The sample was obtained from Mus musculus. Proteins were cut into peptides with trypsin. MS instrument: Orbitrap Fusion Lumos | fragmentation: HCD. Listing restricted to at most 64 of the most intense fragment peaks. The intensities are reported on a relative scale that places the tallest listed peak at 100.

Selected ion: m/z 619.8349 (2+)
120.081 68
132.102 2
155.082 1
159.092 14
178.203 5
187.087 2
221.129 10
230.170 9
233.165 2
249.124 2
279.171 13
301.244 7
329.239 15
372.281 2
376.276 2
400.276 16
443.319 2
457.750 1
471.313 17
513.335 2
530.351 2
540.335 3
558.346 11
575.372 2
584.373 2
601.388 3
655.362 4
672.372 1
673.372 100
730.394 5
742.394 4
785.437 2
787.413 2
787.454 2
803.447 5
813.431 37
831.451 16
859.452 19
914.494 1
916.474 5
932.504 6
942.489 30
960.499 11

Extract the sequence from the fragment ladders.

The precursor at m/z 619.8349, charge 2+, has a neutral mass of 1237.655 Da.

Take a proton (1.007) as the start and read the b series from the N-terminus:
b1 329.239: +328.232 = V with the terminal +229.16
b2 400.276: +71.037 = A
b3 471.313: +71.037 = A
b4 558.346: +87.033 = S
b5 673.372: +115.026 = D
b6 859.452: +186.080 = W
b7 960.499: +101.047 = T
From the last b ion to the whole peptide (MH+ - H2O): 260.15 = perhaps F + L/I (order unknown)

Result: [+229.1629]-VAASDWT<260.15>, incomplete where a mass is shown.

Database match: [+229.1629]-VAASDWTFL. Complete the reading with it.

FL weighs 260.152, for the gap of 260.15.
Total: 1237.655 Da calculated, 1237.655 Da from the precursor.

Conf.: confident
Peak assignments:
132.102	y(1)
279.171	y(2)
329.239	b(1)
400.276	b(2)
471.313	b(3)
558.346	b(4)
673.372	b(5)
859.452	b(6)
960.499	b(7)
540.335	b(4)-18
655.362	b(5)-18
942.489	b(7)-18
301.244	a(1)
372.281	a(2)
443.319	a(3)
530.351	a(4)
932.504	a(7)
221.129	internal-TF-28
249.124	internal-TF
120.081	imm(F)
159.092	imm(W)
230.170	intact tag